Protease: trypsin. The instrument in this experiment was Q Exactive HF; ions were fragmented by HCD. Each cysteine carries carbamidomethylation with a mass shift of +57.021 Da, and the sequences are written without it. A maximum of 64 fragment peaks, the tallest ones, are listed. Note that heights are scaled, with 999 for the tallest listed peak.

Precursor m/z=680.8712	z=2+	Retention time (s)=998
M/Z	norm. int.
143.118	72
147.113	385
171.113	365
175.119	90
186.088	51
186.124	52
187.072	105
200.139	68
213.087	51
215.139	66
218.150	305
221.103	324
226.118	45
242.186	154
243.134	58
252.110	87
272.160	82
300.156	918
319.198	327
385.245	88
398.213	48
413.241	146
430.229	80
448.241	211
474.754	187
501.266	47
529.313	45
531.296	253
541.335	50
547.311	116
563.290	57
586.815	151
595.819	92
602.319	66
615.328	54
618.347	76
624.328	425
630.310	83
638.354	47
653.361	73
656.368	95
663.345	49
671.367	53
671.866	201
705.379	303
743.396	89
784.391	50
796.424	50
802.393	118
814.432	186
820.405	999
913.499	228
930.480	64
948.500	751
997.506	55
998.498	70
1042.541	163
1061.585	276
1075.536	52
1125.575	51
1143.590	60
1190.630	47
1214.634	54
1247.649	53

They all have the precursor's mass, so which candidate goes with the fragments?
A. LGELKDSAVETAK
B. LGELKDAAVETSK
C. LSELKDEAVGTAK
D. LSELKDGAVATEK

Pick A, LGELKDSAVETAK.

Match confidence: near certain, 99%
Interpreted peaks: y1 at 147.11 | y2 at 218.15 | y3 at 319.20 | y4 at 448.24 | y5 at 547.31 | y6 at 618.35 | y7 at 705.38 | y8 at 820.41 | y9 at 948.50 | y9^2 at 474.75 | y10 at 1061.59 | y10^2 at 531.30 | y11 at 1190.63 | y11^2 at 595.82 | y12 at 1247.65 | y12^2 at 624.33 | b2 at 171.11 | b3 at 300.16 | b4 at 413.24 | b5 at 541.34 | b6 at 656.37 | b7 at 743.40 | b8 at 814.43 | b9 at 913.50 | b10 at 1042.54 | b11 at 1143.59 | b12 at 1214.63 | y2-H2O at 200.14 | y4-H2O at 430.23 | y8-H2O at 802.39 | y11-H2O^2 at 586.82 | y12-H2O^2 at 615.33 | b6-H2O at 638.35 | b8-H2O at 796.42 | b11-H2O at 1125.58 | b11-H2O^2 at 563.29 | a2 at 143.12 | a3 at 272.16 | a4 at 385.25 | parent-H2O^2 at 671.87 | int GE at 187.07 | int EL-CO at 215.14 | int LK at 242.19 | int EL at 243.13